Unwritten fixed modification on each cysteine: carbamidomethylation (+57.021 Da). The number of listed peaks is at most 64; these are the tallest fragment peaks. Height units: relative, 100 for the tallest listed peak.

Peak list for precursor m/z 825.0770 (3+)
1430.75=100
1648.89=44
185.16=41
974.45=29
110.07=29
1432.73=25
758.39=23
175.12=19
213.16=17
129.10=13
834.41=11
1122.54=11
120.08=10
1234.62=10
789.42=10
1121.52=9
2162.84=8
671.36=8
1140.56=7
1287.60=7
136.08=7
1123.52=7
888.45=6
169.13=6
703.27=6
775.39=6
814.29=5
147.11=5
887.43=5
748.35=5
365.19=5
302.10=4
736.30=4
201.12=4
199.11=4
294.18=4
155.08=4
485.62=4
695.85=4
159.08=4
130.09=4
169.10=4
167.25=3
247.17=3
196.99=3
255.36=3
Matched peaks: 175.12 = y1, 671.36 = y5, 758.39 = y6, 887.43 = y7, 974.45 = y8, 1121.52 = y9, 1234.62 = y10, 1430.75 = y12, 213.16 = b2, 775.39 = y13-H2O(2+), 185.16 = a2, 110.07 = immonium H, 120.08 = immonium F, 136.08 = immonium Y
Assignment: VIQSDAEYHPVLFSESPWNVR
Estimated probability: 90%
Mass error: +0.7 ppm
Explained intensity: 57%
Backbone bonds with an ion: 9 of 20
From protein: Actin-like protein 6B (LOC552824, A0A7M7R975)
Measured neutral mass: 2472.209 Da
Residues whose order the peaks leave open: V1-I2, Q3-H9, P10-V11, P17-V20

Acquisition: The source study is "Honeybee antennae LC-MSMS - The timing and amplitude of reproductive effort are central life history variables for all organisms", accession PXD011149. Sample species: Apis mellifera. Enzymatic digestion was performed using trypsin. Instrument: Q Exactive.